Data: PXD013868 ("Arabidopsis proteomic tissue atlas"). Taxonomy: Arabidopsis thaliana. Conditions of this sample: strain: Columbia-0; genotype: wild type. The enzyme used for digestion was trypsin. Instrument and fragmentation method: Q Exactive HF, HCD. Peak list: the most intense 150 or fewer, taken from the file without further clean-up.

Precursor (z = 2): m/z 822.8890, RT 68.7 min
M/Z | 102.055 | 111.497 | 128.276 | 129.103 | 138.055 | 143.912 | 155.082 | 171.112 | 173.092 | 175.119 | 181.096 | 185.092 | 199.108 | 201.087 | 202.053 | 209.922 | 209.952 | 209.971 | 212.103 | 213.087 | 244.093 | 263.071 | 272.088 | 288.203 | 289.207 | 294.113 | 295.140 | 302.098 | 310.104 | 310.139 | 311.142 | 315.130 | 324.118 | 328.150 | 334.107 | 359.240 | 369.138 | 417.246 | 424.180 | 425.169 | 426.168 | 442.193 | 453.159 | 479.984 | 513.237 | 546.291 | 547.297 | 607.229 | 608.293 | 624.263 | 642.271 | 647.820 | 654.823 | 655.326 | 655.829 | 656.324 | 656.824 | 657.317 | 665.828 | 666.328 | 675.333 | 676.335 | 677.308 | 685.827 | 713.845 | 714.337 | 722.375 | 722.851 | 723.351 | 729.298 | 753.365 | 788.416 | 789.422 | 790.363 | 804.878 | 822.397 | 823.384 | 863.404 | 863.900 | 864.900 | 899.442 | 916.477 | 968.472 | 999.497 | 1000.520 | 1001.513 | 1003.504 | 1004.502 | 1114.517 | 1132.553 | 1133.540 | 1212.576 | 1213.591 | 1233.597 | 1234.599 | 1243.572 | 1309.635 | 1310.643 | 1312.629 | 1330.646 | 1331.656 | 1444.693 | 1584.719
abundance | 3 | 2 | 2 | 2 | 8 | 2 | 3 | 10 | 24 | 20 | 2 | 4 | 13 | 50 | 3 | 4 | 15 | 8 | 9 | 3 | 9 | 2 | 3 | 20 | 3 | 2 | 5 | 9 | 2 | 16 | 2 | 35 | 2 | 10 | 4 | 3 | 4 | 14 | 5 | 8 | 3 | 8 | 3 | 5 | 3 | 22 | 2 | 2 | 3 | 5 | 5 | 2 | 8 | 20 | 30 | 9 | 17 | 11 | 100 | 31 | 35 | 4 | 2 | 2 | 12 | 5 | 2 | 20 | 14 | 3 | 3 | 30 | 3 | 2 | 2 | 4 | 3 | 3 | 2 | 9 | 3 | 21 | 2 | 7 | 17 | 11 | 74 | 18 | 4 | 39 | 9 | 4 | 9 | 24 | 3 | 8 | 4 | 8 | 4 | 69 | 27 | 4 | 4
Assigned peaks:
175.119,y1 +R
288.203,y2 +L
417.246,y3 +E
546.291,y4 +E
675.333,y5 +E
788.416,y6 +L
916.477,y7 +Q
1003.504,y8 +S
1132.553,y9 +E
1233.597,y10 +T
1330.646,y11 +P
665.828,y11^2+
1444.693,y12 +N
722.851,y12^2+
201.087,b2 +AE
315.130,b3 +N
513.237,b5 +PT
642.271,b6 +E
729.298,b7 +S
657.317,y5-H2O
899.442,y7-NH3
608.293,y10-H2O^2+
1312.629,y11-H2O
656.824,y11-H2O^2+
713.845,y12-H2O^2+
714.337,y12-NH3^2+
624.263,b6-H2O
173.092,a2
171.112,PT-CO internal
181.096,PT-H2O internal
199.108,PT internal
212.103,NP internal
244.093,EN internal
310.139,PTE-H2O internal
328.150,PTE internal
442.193,ENPT internal
656.324,PTESQL internal
102.055,imm E
289.207,y2 isotope
311.142,PTE-H2O internal isotope
547.297,y4 isotope
666.328,y11^2+ isotope
676.335,y5 isotope
723.351,y12^2+ isotope
789.422,y6 isotope
1004.502,y8 isotope
1234.599,y10 isotope
1331.656,y11 isotope
Top candidate: AENPTESQLEEELR
Posterior probability: 0.99
PTMs: none | Molecular formula: C67H109N19O29 | Error: -0.3 ppm | Matched intensity: 74% | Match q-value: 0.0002